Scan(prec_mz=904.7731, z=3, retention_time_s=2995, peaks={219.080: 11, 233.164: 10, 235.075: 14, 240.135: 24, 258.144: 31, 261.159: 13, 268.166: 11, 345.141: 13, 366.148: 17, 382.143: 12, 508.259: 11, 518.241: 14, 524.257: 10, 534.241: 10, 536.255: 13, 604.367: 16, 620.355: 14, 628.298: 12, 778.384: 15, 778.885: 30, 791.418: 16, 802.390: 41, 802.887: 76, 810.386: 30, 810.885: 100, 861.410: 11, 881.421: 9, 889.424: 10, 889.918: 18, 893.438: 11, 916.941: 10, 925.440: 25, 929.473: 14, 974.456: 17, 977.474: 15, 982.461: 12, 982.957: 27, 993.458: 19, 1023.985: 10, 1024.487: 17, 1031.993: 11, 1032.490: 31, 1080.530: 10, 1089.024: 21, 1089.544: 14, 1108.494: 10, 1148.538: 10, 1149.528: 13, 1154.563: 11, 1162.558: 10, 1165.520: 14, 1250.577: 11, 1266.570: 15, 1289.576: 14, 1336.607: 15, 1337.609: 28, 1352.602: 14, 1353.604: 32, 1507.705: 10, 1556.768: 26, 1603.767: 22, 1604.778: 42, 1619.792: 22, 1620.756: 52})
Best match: GISMFLVDAGTPGLSTGN(+0.98)EEDKM(+15.99)GIR [55%]; GISMFLVDAGTP(+15.99)GLSTGN(+0.98)EEDKMGIR [40%]
The fragments leave the site open.
From protein: Acyl-CoA dehydrogenase, C-terminal domain protein (ANACAC_01346, B0MCQ4) | Protein positions: 178-203 | Organism: Anaerostipes caccae
Assigned peaks (best match): 810.89 [y15^2], 1620.76 [y15], 1604.78 [b17], 1353.60 [y12], 258.14 [b3], 1032.49 [y20^2], 778.89 [y15-CH4SO^2], 982.96 [y19^2], 1556.77 [y15-CH4SO], 925.44 [y18^2], 240.14 [b3-H2O], 1089.02 [y21^2], 993.46 [y8], 889.92 [y17^2], 366.15 [int SMF], 1024.49 [y20-NH3^2 isotope], 1266.57 [y11], 1165.52 [y10], 518.24 [b5-H2O], 929.47 [y8-CH4SO], 620.36 [y5], 536.26 [b5], 261.16 [int FL], 345.14 [int DAGT], 893.44 [y18-CH4SO^2], 268.17 [int PGL], 219.08 [int SM], 508.26 [a5], 861.41 [y16^2], 1023.99 [y20-NH3^2], 1162.56 [y22^2], 233.16 [int FL-CO], 1108.49 [y9], 1080.53 [y21-NH3^2]

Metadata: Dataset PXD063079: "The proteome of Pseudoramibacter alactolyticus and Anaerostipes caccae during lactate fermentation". The study's record names Anaerostipes caccae and Pseudoramibacter alactolyticus. Experimental condition: material: cells; time: mid-exponential phase. The digest was prepared with trypsin. Run on Q Exactive, fragmented with HCD.